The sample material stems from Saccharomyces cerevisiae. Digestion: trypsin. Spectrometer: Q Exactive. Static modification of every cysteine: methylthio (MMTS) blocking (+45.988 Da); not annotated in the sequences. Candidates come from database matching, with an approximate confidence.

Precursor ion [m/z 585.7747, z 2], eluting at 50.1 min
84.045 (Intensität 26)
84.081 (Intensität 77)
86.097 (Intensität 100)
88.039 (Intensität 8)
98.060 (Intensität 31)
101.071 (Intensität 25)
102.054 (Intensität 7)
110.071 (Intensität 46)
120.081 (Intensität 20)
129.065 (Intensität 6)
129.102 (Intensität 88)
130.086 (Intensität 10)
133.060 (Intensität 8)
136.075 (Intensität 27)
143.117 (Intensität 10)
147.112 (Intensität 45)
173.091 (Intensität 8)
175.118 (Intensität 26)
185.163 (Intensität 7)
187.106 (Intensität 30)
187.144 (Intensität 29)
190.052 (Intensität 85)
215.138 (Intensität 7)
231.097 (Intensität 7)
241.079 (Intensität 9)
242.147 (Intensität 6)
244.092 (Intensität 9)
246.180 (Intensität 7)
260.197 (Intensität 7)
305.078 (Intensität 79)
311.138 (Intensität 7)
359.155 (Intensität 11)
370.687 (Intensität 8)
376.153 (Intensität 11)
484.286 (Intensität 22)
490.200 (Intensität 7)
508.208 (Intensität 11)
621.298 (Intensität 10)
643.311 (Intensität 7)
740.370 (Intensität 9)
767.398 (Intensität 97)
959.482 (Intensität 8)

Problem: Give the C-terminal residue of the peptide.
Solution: K, lysine.

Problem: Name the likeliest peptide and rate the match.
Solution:
1. [Acetyl]-M[Oxidation]DVPADSHIK | 0.98

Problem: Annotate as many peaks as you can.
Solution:
* 84.081 = imm. K-NH3
* 86.097 = imm. L/I
* 88.039 = imm. D
* 110.071 = imm. H
* 129.102 = y1-H2O
* 130.086 = y1-NH3
* 147.112 = y1
* 190.052 = b1
* 241.079 = b2-CH4SO
* 260.197 = y2
* 305.078 = b2
* 376.153 = a3
* 484.286 = y4
* 621.298 = int PADSHI
* 767.398 = y7

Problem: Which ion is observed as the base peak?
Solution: You are looking at imm. L/I at m/z 86.097, which corresponds to the immonium ion of leucine or isoleucine.

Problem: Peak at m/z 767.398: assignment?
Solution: m/z 767.398 is y7: the last 7 residues (PADSHIK), charge 1+.